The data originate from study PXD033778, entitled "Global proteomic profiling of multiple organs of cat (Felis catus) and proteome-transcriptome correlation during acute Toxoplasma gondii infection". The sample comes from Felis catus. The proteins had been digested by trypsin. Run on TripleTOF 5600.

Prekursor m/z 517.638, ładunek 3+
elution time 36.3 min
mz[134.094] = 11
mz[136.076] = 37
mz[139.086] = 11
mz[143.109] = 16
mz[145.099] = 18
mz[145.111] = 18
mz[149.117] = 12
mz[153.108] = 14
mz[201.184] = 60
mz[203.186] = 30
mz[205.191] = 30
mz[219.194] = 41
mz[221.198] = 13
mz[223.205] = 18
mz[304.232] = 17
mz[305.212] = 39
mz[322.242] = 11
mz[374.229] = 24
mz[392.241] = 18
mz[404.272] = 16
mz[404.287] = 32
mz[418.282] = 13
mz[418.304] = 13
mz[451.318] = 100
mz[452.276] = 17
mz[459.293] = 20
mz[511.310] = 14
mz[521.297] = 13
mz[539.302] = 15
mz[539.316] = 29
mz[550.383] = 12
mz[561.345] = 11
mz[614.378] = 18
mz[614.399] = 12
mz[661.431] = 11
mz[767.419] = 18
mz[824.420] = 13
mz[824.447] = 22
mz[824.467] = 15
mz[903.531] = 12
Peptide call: (itraq8)-SFLDGIYK(itraq8)
Confidence: secure, 99%
Theoretical neutral mass: 1549.8966 Da
Share of listed intensity explained: 36%
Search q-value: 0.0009
Protein match: Myotubularin-related protein 12 (MTMR12, A0ABI7YNW5)
Protein positions: 376-383
Order not fixed by the main ion series: L3-D4
Ions assigned: 136.076 -> imm(Y), 305.212 -> tag ion, 392.241 -> b1, 451.318 -> y1, 511.310 -> a2, 521.297 -> b2-H2O, 539.316 -> b2, 614.378 -> y2, 767.419 -> b4, 824.447 -> b5